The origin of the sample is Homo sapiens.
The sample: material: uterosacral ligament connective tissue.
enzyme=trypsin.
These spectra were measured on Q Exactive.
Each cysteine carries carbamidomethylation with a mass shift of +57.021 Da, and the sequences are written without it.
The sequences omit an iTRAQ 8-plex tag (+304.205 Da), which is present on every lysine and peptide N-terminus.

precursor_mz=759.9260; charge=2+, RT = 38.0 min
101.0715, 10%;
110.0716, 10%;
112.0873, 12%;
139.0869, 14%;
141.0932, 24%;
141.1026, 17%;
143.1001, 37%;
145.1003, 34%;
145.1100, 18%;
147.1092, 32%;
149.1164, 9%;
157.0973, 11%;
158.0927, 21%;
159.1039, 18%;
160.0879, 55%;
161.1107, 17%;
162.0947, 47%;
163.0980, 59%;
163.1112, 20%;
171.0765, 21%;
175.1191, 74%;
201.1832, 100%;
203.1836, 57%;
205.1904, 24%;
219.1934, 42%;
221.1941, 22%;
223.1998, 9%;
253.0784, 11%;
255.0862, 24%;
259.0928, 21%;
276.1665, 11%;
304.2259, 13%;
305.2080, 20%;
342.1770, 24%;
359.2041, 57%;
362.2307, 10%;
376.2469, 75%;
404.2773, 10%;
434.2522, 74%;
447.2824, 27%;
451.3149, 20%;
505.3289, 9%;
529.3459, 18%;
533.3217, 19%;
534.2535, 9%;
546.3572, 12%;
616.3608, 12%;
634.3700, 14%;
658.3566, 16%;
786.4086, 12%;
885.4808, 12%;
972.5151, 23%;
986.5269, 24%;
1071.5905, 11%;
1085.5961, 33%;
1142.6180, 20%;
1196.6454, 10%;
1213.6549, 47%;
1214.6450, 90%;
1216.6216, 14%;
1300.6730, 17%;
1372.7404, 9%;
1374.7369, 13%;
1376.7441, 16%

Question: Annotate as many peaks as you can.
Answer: 175.1191 (y1), 359.2041 (y3), 658.3566 (y6), 786.4086 (y7), 885.4808 (y8), 986.5269 (y9), 1085.5961 (y10), 434.2522 (b1), 533.3217 (b2), 634.3700 (b3), 158.0927 (y1-NH3), 342.1770 (y3-NH3), 616.3608 (b3-H2O), 505.3289 (a2), 101.0715 (imm(Q)), 112.0873 (imm(R-NH3))

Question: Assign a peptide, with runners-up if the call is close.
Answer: EVTVQGLEPSR (0.99)

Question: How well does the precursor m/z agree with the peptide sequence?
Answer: Theoretical m/z = 759.9251, thus error = +1.2 ppm.

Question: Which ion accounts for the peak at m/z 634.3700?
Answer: mz=634.3700; ion=b3; description=the first 3 residues (EVT), charge 1+